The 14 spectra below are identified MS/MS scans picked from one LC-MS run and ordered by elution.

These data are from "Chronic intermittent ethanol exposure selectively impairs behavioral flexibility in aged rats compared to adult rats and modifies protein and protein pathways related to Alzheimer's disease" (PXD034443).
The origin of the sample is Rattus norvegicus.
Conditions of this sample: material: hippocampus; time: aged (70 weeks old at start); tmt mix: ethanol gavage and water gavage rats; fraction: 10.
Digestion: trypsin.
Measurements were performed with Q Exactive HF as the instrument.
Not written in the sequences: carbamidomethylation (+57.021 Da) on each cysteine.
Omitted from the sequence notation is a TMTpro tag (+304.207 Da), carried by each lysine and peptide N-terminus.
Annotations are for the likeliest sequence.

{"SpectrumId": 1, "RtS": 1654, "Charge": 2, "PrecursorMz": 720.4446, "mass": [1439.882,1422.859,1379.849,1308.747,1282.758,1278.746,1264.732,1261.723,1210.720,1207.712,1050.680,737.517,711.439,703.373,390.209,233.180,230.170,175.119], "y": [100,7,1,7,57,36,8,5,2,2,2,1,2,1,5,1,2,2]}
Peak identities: y1 +R = 175.119; y4 +AGS = 390.209; y7 +IAE = 703.373; b1 +K = 737.517; b4 +IAE = 1050.680; parent-18^2 = 711.439; parent = 1439.882
Proposed peptide: KIAEAGSR - highly likely, 90%
Neutral mass: 1438.875 Da

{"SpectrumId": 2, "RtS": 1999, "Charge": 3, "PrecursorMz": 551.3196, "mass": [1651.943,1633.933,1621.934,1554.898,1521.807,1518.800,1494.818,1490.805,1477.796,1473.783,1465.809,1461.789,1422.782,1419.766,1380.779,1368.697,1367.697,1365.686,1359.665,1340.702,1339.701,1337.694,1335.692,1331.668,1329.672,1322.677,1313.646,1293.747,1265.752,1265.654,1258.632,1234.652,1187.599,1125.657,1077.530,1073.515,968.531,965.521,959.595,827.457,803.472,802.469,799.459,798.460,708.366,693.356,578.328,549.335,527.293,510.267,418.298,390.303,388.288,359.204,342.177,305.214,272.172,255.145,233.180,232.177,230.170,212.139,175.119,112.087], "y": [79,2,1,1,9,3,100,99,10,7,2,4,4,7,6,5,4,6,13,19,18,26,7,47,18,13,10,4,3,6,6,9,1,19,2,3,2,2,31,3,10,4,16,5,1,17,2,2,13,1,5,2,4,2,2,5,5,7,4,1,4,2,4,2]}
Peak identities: y1 +R = 175.119; y2 +P = 272.172; y3 +S = 359.204; y5 +PA = 527.293; y6 +K = 959.595; y8 +CD = 1234.652; b1 +L = 418.298; b2 +C = 578.328; b3 +D = 693.356; b4 +K = 1125.657; b6 +PA = 1293.747; b7 +S = 1380.779; y2-17 = 255.145; y3-17 = 342.177; y5-17 = 510.267; a1 = 390.303; a6 = 1265.752; parent = 1651.943; imm R-17 = 112.087; whole tag = 305.214
Proposed peptide: LCDKPASPR - almost certain, 99%
Species: Rattus norvegicus; Neutral mass: 1650.937 Da

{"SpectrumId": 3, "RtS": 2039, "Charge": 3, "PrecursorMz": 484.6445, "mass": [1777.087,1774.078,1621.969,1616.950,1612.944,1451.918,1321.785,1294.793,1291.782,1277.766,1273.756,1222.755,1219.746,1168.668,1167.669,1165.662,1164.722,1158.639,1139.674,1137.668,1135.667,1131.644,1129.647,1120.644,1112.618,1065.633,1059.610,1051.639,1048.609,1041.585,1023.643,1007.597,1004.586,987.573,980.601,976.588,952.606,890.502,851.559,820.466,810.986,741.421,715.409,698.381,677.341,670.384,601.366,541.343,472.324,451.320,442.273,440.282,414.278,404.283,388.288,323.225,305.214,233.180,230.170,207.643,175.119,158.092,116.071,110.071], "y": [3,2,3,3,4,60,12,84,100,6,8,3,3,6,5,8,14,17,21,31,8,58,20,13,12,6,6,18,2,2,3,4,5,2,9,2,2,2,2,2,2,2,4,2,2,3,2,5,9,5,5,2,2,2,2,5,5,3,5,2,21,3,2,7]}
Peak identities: y1 +R = 175.119; y4 +ALI = 472.324; y5 +E = 601.366; y6 +N = 715.409; b2 +KN = 851.559; b3 +E = 980.601; b4 +A = 1051.639; b5 +L = 1164.722; y1-17 = 158.092; y6-17 = 698.381; a3 = 952.606; a4 = 1023.643; parent = 1451.918; whole tag = 305.214
Proposed peptide: KNEALIR - highly likely, 90%
Neutral mass: 1450.912 Da

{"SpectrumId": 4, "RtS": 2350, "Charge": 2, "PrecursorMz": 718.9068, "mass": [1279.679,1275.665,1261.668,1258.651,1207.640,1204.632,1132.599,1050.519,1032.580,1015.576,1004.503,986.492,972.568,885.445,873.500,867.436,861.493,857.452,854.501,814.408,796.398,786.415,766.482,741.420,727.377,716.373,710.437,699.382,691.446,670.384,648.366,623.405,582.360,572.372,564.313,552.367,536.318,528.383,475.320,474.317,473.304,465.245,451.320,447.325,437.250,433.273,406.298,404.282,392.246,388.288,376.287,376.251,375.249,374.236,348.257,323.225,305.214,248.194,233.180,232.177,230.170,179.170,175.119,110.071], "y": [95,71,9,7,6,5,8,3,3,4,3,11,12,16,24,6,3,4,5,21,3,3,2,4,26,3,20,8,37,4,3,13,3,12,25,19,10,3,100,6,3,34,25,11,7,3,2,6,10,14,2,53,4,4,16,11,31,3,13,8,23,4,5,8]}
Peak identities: y1 +K = 451.320; y2 +T = 552.367; y3 +A = 623.405; y4 +S = 710.437; y5 +Y = 873.500; y5^2 = 437.250; y6 +V = 972.568; b1 +C = 465.245; b2 +V = 564.313; b3 +Y = 727.377; b4 +S = 814.408; b5 +A = 885.445; b6 +T = 986.492; b4-18 = 796.398; b5-18 = 867.436; a2 = 536.318; a3 = 699.382; a4 = 786.415; a5 = 857.452; whole tag = 305.214
Proposed peptide: CVYSATK - almost certain, 99%
Species: Rattus norvegicus; Neutral mass: 1435.799 Da

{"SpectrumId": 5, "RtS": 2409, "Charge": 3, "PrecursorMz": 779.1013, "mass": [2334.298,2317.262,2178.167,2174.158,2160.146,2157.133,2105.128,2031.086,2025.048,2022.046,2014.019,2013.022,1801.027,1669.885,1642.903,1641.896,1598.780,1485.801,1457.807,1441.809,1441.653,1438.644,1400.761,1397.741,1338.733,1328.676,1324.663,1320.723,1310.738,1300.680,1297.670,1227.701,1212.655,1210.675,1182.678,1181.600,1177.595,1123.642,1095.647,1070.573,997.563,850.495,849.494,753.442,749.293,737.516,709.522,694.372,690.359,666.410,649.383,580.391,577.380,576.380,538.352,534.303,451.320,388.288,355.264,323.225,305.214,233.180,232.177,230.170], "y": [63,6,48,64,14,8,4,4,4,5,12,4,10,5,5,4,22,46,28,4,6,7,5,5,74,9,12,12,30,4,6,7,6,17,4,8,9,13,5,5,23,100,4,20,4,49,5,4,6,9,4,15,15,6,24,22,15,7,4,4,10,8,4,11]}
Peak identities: y1 +K = 451.320; y2 +S = 538.352; y3 +Q = 666.410; y4 +S = 753.442; y5 +P = 850.495; y6 +F = 997.563; y8 +SQ = 1212.655; y11 +PCE = 1598.780; b1 +K = 737.516; b4 +PCE = 1123.642; b5 +S = 1210.675; b6 +Q = 1338.733; b7 +F = 1485.801; b9 +PS = 1669.885; y3-17 = 649.383; y9-17 = 1324.663; b6-18 = 1320.723; a1 = 709.522; a4 = 1095.647; a5 = 1182.678; a6 = 1310.738; a7 = 1457.807; a9 = 1641.896; internal PCESQF = 749.293; whole tag = 305.214; a9 isotope = 1642.903
Proposed peptide: KPCESQFPSQSK - almost certain, 99%
Species: Rattus norvegicus; Neutral mass: 2334.282 Da

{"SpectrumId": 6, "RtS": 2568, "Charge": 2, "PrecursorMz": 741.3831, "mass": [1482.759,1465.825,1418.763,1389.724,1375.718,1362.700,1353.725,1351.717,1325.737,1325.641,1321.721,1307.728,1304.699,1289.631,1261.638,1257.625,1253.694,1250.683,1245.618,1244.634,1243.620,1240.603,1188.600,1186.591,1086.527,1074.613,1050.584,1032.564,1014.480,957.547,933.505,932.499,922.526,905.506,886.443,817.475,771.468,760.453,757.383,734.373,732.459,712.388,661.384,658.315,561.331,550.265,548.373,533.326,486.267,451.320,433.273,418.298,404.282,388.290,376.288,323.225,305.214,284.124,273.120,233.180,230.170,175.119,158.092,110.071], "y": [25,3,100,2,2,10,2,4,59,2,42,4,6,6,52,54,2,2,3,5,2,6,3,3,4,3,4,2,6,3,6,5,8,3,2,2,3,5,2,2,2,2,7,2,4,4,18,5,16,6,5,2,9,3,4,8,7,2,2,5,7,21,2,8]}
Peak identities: y1 +R = 175.119; y4 +M[Oxidation]ID = 550.265; b1 +V = 404.282; b2 +E = 533.326; b3 +Q = 661.384; b4 +V = 760.453; b5 +G = 817.475; b6 +D = 932.499; y1-17 = 158.092; y2-17 = 273.120; y4-64 = 486.267; y6-64 = 658.315; y7-64 = 757.383; y9-64 = 1014.480; b9-18 = 1289.631; a1 = 376.288; a4 = 732.459; whole tag = 305.214
Proposed peptide: VEQVGDM[Oxidation]IDR - highly likely, 90%
Species: Rattus norvegicus; Neutral mass: 1480.752 Da
Further peaks fit a co-eluting peptide: QQPIWHTLR/2 at m/z 741.93, with b2 = 561.331; y5 = 712.388; b4 = 771.468; y7 = 922.526; b5 = 957.547; y8 = 1050.584

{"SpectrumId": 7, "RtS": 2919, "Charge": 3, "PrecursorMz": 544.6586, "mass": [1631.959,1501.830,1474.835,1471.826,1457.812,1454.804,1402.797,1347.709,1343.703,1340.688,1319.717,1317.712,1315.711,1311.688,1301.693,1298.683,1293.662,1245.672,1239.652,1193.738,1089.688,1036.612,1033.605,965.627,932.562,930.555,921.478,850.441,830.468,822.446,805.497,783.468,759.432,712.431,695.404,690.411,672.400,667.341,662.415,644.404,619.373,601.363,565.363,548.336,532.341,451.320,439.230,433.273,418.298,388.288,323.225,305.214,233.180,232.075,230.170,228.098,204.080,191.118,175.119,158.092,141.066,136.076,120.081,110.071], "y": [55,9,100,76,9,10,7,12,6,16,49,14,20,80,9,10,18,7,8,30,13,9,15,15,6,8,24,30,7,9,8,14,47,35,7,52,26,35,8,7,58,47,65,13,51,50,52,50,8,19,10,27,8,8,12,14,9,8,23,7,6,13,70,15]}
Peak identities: y1 +R = 175.119; y3 +YT = 439.230; y5 +LD = 667.341; b1 +L = 418.298; b3 +KD = 965.627; b5 +LD = 1193.738; y1-17 = 158.092; parent = 1631.959; imm Y = 136.076; whole tag = 305.214
Proposed peptide: LKDLDYTR - highly likely, 90%
Species: Rattus norvegicus; Neutral mass: 1630.954 Da

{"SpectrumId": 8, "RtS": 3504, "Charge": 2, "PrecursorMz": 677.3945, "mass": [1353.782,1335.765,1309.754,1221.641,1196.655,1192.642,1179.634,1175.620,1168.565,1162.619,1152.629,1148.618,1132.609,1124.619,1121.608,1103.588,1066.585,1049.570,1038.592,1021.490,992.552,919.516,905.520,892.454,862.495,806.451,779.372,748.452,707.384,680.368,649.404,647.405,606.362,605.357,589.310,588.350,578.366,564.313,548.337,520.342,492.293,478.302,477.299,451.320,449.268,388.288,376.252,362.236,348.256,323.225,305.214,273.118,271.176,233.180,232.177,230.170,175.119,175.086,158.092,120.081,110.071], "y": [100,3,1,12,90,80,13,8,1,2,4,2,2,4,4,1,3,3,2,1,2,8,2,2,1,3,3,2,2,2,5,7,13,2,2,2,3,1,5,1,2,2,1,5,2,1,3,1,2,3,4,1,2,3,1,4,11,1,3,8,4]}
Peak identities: y1 +R = 175.119; y4 +GFL = 492.293; y6 +TN = 707.384; y7 +V = 806.451; y8 +V = 905.520; y9 +S = 992.552; b1 +G = 362.236; b2 +S = 449.268; b3 +V = 548.337; b4 +V = 647.405; b5 +T = 748.452; b6 +N = 862.495; b7 +G = 919.516; b8 +F = 1066.585; y1-17 = 158.092; y2-17 = 271.176; y5-17 = 589.310; a3 = 520.342; a8 = 1038.592; parent = 1353.782; imm F = 120.081; whole tag = 305.214
Proposed peptide: GSVVTNGFLR - almost certain, 99%
Species: Rattus norvegicus; Neutral mass: 1352.774 Da

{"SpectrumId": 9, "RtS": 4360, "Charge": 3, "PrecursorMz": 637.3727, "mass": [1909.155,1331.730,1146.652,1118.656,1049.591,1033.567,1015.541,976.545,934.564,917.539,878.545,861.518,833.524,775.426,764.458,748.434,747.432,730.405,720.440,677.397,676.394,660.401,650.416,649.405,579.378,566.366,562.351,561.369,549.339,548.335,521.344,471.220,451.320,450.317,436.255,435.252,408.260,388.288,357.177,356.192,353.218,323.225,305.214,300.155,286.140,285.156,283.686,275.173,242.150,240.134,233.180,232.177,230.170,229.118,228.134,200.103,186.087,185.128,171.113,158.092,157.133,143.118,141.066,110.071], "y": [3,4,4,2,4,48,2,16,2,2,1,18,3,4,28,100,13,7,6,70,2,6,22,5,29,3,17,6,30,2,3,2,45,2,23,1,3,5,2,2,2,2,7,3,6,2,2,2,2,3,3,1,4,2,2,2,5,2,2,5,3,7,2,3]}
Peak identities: y1 +K = 451.320; y2 +Q = 579.378; y3 +A = 650.416; y4 +N = 764.458; y6 +GI = 934.564; y7 +D = 1049.591; b1 +M = 436.255; b2 +I = 549.339; b3 +Q = 677.397; b4 +A = 748.434; b5 +I = 861.518; b6 +D = 976.545; b7 +G = 1033.567; b8 +I = 1146.652; b10 +NA = 1331.730; y2-18 = 561.369; y2-17 = 562.351; y4-17 = 747.432; y6-17 = 917.539; a1 = 408.260; a2 = 521.344; a3 = 649.405; a4 = 720.440; a5 = 833.524; a8 = 1118.656; internal GI-28 = 143.118; internal AI-28 = 157.133; internal NA-28 = 158.092; internal GI = 171.113; internal AI = 185.128; internal NA = 186.087; internal QA = 200.103; internal IN = 228.134; internal ID = 229.118; internal IQ = 242.150; internal GIN = 285.156; internal IDG = 286.140; internal AID = 300.155; internal GINA = 356.192; internal AIDG = 357.177; whole tag = 305.214
Proposed peptide: MIQAIDGINAQK - almost certain, 99%
Species: Rattus norvegicus; Neutral mass: 1909.096 Da

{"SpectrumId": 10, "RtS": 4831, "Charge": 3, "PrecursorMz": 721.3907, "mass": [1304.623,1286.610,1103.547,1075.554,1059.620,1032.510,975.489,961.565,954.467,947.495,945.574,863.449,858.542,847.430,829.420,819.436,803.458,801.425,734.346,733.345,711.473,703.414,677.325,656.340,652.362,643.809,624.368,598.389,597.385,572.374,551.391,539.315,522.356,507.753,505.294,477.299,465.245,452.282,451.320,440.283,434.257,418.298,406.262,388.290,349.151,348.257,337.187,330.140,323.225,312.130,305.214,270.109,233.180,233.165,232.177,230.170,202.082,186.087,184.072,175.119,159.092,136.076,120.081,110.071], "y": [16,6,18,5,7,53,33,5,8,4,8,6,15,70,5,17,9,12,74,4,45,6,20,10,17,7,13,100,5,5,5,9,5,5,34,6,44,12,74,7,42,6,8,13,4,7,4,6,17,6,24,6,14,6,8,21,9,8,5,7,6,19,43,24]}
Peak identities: y1 +K = 451.320; y2 +F = 598.389; y3 +I = 711.473; y4 +F = 858.542; y5 +S = 945.574; y6 +N = 1059.620; b1 +C = 465.245; b3 +PD = 677.325; b4 +G = 734.346; b5 +L = 847.430; b6 +Q = 975.489; b7 +G = 1032.510; b8 +A = 1103.547; b10 +NS = 1304.623; b5-18 = 829.420; b10-18 = 1286.610; a5 = 819.436; a6 = 947.495; a8 = 1075.554; internal NS-18 = 184.072; internal QG = 186.087; internal NS = 202.082; internal PDG = 270.109; internal GANS = 330.140; internal NSF = 349.151; imm F = 120.081; whole tag = 305.214
Proposed peptide: CPDGLQGANSFIFK - almost certain, 99%
Species: Rattus norvegicus; Neutral mass: 2161.150 Da

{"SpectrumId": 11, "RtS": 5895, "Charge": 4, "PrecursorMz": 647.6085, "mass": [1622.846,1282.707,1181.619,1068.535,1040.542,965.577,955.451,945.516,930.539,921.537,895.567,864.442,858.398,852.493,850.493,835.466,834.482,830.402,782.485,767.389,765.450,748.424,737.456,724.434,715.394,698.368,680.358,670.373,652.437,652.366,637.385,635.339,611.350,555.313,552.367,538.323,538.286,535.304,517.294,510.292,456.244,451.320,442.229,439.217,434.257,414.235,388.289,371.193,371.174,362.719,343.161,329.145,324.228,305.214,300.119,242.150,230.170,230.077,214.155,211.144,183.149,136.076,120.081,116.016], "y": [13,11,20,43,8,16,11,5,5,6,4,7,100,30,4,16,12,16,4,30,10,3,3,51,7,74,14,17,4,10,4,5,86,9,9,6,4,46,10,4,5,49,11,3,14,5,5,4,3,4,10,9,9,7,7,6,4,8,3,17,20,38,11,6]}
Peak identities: y1 +K = 451.320; y2 +C = 611.350; y3 +L = 724.434; y3^2 = 362.719; y4 +Q = 852.493; y5 +L = 965.577; b1 +E = 434.257; b2 +T = 535.304; b3 +Y = 698.368; b4 +C = 858.398; b5 +P = 955.451; b6 +L = 1068.535; b7 +I = 1181.619; b11 = 1622.846; y4-18 = 834.482; y4-17 = 835.466; b2-18 = 517.294; b3-18 = 680.358; a3 = 670.373; a4 = 830.402; a6 = 1040.542; internal PL-28 = 183.149; internal PL = 211.144; internal LQ-28 = 214.155; internal DN = 230.077; internal LQ = 242.150; internal PLI = 324.228; internal VDN = 329.145; internal DNL = 343.161; internal CPL = 371.174; internal IVDN = 442.229; internal DNLL = 456.244; internal PLIVD = 538.323; internal PLIVDN = 652.366; imm Y = 136.076; whole tag = 305.214
Proposed peptide: ETYCPLIVDNLLQLCK - almost certain, 99%
Species: Rattus norvegicus; Neutral mass: 2586.405 Da

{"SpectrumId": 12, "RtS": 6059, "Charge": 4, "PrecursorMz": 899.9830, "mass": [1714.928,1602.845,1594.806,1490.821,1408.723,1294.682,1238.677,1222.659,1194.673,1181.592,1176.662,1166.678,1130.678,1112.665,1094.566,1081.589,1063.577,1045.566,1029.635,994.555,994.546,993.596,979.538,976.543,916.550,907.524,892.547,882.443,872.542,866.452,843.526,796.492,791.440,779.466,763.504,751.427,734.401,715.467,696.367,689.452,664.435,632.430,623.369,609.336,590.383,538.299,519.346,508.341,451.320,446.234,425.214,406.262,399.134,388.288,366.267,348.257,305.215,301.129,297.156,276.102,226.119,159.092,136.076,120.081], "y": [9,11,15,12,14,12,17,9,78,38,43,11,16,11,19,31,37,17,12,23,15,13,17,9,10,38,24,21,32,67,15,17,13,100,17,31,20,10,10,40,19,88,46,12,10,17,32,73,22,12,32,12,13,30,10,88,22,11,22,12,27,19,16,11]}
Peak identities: y1 +K = 451.320; y2 +G = 508.341; y3 +D = 623.369; y4 +Q = 751.427; y5 +D = 866.452; y6 +I = 979.538; y7 +D = 1094.566; y8 +S = 1181.592; y9 +L = 1294.682; y10 +N = 1408.723; y11 +W = 1594.806; b1 +T = 406.262; b2 +I = 519.346; b3 +L = 632.430; b4 +M[Oxidation] = 779.466; b5 +Q = 907.524; b6 +S = 994.555; b7 +S = 1081.589; b8 +L = 1194.673; b11 +PQA = 1490.821; y4-17 = 734.401; y5-17^2 = 425.214; b4-64 = 715.467; b5-64 = 843.526; b6-18 = 976.543; b7-18 = 1063.577; b8-64 = 1130.678; b8-18 = 1176.662; b13-17 = 1714.928; a8 = 1166.678; internal PQ = 226.119; internal M[Oxidation]Q = 276.102; internal PQA = 297.156; internal WN = 301.129; internal PQAQL = 538.299; internal PQAQLA = 609.336; imm W = 159.092; whole tag = 305.215
Proposed peptide: TILM[Oxidation]QSSLPQAQLASIWNLSDIDQDGK - almost certain, 99%
Species: Rattus norvegicus; Neutral mass: 3595.903 Da

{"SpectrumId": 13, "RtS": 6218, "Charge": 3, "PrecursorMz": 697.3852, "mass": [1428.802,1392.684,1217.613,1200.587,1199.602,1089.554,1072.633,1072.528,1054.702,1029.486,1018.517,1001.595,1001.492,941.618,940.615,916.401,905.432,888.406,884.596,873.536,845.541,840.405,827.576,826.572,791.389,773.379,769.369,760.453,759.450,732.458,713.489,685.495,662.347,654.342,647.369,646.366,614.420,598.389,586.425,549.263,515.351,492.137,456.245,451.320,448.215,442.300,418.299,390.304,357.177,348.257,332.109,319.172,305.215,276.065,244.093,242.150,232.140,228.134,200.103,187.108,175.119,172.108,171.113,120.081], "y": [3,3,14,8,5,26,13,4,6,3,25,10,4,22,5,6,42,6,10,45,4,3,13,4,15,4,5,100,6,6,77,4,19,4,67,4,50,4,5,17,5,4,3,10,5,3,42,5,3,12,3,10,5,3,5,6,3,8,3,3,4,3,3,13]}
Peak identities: y1 +R = 175.119; y2 +G = 232.140; y3 +S = 319.172; y4 +E = 448.215; y5 +T = 549.263; y6 +I = 662.347; y7 +E = 791.389; y8 +N = 905.432; y9 +L = 1018.517; y10 +A = 1089.554; y11 +Q = 1217.613; b1 +L = 418.299; b4 +GGD = 647.369; b5 +L = 760.453; b6 +L = 873.536; b7 +Q = 1001.595; b8 +A = 1072.633; b11 +LNE = 1428.802; y7-18 = 773.379; y8-17 = 888.406; y9-17 = 1001.492; y10-17 = 1072.528; y11-18 = 1199.602; y11-17 = 1200.587; a1 = 390.304; a5 = 732.458; a6 = 845.541; internal QA-28 = 172.108; internal QA = 200.103; internal LN = 228.134; internal LQ = 242.150; internal NE = 244.093; internal LNE = 357.177; whole tag = 305.215
Proposed peptide: LGGDLLQALNEITESGR - almost certain, 99%
Species: Rattus norvegicus; Neutral mass: 2089.134 Da

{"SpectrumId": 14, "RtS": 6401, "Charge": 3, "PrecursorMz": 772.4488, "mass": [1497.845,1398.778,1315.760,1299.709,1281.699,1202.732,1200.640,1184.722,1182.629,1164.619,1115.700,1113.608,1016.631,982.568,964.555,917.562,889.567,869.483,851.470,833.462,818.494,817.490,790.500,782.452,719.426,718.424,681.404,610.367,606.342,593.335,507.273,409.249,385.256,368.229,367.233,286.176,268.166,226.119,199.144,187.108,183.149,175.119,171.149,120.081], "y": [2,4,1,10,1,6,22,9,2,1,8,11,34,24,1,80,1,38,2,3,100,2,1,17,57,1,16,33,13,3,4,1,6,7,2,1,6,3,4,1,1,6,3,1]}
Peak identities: y1 +R = 175.119; y3 +PI = 385.256; y5 +PQ = 610.367; y6 +A = 681.404; y7 +T = 782.452; y8 +S = 869.483; y9 +L = 982.568; y10 +M = 1113.608; y11 +S = 1200.640; y12 +V = 1299.709; y13 +V = 1398.778; y14 +V = 1497.845; b2 +SD = 507.273; b3 +V = 606.342; b4 +L = 719.426; b5 +V = 818.494; b6 +V = 917.562; b7 +V = 1016.631; b8 +V = 1115.700; b9 +S = 1202.732; y3-17 = 368.229; y5-17 = 593.335; y8-18 = 851.470; y9-18 = 964.555; y11-18 = 1182.629; y12-18 = 1281.699; b9-18 = 1184.722; b10-18 = 1315.760; a5 = 790.500; a6 = 889.567; internal VV-28 = 171.149; internal VS = 187.108; internal VV = 199.144; internal PQ = 226.119; internal VVS-18 = 268.166; internal VVS = 286.176
Proposed peptide: SDVLVVVVSMLSTAPQPIR - almost certain, 99%
Species: Rattus norvegicus; Neutral mass: 2314.325 Da